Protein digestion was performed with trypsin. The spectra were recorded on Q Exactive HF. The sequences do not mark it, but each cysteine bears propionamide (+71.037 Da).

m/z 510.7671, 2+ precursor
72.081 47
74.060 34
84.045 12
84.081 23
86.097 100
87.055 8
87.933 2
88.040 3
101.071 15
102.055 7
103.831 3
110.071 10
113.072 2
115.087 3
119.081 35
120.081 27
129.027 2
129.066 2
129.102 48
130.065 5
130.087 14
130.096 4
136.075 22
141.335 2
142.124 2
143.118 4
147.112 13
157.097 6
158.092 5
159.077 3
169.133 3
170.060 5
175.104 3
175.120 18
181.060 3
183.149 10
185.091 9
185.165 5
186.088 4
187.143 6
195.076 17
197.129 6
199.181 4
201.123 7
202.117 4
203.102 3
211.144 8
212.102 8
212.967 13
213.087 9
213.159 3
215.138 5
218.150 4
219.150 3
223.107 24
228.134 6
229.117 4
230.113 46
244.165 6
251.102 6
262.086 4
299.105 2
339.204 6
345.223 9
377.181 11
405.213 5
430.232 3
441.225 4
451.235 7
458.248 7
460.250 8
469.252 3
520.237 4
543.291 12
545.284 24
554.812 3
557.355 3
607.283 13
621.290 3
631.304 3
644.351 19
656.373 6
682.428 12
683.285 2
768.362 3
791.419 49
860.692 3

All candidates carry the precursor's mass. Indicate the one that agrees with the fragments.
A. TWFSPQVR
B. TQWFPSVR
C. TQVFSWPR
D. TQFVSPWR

D.

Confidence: confident
Peak identities: {"175.120": "y_1", "458.248": "y_3", "545.284": "y_4", "644.351": "y_5", "791.419": "y_6", "460.250": "y_7(2+)", "230.113": "b_2", "377.181": "b_3", "158.092": "y_1-17", "441.225": "y_3-17", "451.235": "y_7-18(2+)", "212.102": "b_2-18", "213.087": "b_2-17", "74.060": "a_1", "202.117": "a_2", "72.081": "imm. V", "84.045": "imm. Q-17", "101.071": "imm. Q", "120.081": "imm. F"}